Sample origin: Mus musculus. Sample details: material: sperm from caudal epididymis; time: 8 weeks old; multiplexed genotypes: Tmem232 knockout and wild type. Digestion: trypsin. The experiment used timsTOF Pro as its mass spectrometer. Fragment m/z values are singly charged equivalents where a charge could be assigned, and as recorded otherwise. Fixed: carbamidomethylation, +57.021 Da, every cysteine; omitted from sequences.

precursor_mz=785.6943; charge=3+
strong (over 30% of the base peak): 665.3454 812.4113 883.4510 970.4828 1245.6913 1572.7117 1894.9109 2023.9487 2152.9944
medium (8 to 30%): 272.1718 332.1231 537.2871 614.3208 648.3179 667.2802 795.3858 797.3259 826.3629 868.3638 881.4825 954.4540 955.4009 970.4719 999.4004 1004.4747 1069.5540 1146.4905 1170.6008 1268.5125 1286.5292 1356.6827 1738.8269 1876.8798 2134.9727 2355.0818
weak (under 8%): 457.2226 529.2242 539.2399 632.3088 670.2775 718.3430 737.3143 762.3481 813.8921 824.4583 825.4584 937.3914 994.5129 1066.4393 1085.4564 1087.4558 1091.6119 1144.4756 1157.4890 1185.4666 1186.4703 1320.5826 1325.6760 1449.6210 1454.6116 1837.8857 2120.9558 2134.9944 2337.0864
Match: AMEEGVNHMWTVSAFQQHPR
Probability correct: 0.99
Elemental formula: C102H151N31O30S2 | Mass error: -3.1 ppm | Explained intensity: 66% | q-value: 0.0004 | Protein match: Glucosamine-6-phosphate deaminase 2 (Gnpda2, Q9CRC9) | Protein positions: 215-234 | Precursor neutral mass: 2354.061 Da
Ions assigned: [(272.1718, "y2"), (537.2871, "y4"), (665.3454, "y5"), (812.4113, "y6"), (883.4510, "y7"), (970.4828, "y8"), (1069.5540, "y9"), (1170.6008, "y10"), (1356.6827, "y11"), (1738.8269, "y14"), (1837.8857, "y15"), (1894.9109, "y16"), (2023.9487, "y17"), (2152.9944, "y18"), (332.1231, "b3"), (868.3638, "b8"), (999.4004, "b9"), (1185.4666, "b10"), (1286.5292, "b11"), (648.3179, "y5-NH3"), (795.3858, "y6-NH3"), (1876.8798, "y16-H2O"), (2134.9944, "y18-H2O"), (1268.5125, "b11-H2O"), (1454.6116, "b13-H2O"), (1157.4890, "a10"), (2355.0818, "p"), (1186.4703, "b10 M+1")]